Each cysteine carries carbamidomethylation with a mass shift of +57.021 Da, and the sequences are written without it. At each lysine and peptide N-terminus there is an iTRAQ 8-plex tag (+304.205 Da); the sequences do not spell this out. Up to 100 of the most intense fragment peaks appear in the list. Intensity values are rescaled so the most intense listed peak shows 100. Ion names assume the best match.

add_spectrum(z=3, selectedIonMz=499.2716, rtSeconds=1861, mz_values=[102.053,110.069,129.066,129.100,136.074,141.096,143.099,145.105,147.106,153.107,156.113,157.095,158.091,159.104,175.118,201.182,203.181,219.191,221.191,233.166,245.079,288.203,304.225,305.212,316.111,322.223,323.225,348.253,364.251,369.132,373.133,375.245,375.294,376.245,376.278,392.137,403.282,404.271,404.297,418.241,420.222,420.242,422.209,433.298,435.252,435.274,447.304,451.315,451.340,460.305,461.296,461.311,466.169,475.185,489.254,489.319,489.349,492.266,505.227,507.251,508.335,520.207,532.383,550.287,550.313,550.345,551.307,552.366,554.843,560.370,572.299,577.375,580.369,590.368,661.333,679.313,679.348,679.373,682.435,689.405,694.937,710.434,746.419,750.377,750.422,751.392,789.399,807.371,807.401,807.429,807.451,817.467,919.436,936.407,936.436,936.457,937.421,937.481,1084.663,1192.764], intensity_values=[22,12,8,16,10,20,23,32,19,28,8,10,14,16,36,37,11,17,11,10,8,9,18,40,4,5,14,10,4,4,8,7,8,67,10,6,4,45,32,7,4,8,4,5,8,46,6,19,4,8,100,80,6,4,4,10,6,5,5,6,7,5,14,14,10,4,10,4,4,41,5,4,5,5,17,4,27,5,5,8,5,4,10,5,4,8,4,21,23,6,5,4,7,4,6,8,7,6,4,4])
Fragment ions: {"y1": 175.118, "y2": 288.203, "y3": 435.274, "y5": 679.348, "y6": 750.377, "y7": 807.401, "y8": 936.436, "b2": 461.296, "b3": 560.370, "b4": 689.405, "b6": 817.467, "y1-NH3": 158.091, "y3-NH3": 418.241, "y5-H2O": 661.333, "y7-H2O": 789.399, "a3": 532.383, "internal-AED": 316.111, "internal-GAED": 373.133, "internal-EDFL": 505.227, "imm E": 102.053, "tag ion": 305.212}
Assignment: VGVEGAEDFLR - 0.99
Monoisotopic mass: 1494.7985 Da; Error: -3.7 ppm; Bond coverage: 8 of 10; Protein match: DSBA-like thioredoxin domain-containing protein (Ahy_A04g017460, A0A445DB42); Species: Arachis hypogaea

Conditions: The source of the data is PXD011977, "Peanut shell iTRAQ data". organism=Arachis hypogaea. Conditions of this sample: run type: fraction series; material: shell; extract: high-pH reversed-phase peptide fraction; itraq channels: mixed treatment conditions. Proteolysis was carried out with trypsin. Data were collected on TripleTOF 5600.